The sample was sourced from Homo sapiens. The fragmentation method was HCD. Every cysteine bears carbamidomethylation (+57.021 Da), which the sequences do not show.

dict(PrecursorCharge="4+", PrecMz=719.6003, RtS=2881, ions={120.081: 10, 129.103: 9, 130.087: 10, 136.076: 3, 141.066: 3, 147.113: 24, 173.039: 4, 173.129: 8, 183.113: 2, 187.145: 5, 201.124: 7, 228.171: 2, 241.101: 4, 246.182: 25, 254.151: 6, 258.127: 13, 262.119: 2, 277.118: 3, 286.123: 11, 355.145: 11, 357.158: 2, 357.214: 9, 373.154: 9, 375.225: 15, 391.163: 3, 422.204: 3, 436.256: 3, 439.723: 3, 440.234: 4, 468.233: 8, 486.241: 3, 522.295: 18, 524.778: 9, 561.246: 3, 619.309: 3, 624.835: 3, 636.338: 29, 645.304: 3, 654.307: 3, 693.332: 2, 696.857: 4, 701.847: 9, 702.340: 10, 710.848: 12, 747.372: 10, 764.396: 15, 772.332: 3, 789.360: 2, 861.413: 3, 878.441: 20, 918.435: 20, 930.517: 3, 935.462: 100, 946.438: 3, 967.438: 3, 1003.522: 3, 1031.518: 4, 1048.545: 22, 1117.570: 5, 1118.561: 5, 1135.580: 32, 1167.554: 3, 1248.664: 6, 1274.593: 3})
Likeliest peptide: (-17.03)-QTSSTPPRDLDSKACISIGNQNFEVK
Posterior probability: 0.90
PTMs: cyclisation to pyroglutamate on the N-terminus; Chemical formula: C121H195N35O44S; Calculated mass: 2874.3818 Da; Precursor mass error: -3.4 ppm; Intensity explained: 74%; Backbone bonds with an ion: 11 of 25; Species: Homo sapiens; Measured neutral mass: 2874.372 Da; Stretches of unproven order: Q1-C15
Peak identities:
F immonium: 120.081
y1-H2O: 129.103
y1-NH3: 130.087
y1: 147.113
internal IS-CO: 173.129
internal IS-H2O: 183.113
internal IS: 201.124
y2-H2O: 228.171
y2: 246.182
internal NF: 262.119
internal FE: 277.118
y3-H2O: 357.214
internal NFE-H2O: 373.154
y3: 375.225
internal NFE: 391.163
y7 2+: 439.723
y8 2+: 468.233
y4: 522.295
y9 2+: 524.778
y5-NH3: 619.309
y11 2+: 624.835
y5: 636.338
y6: 764.396
y7-NH3: 861.413
y7: 878.441
y8-NH3: 918.435
y8: 935.462
y9-NH3: 1031.518
y9: 1048.545
y10-H2O: 1117.570
y10-NH3: 1118.561
y10: 1135.580
y11: 1248.664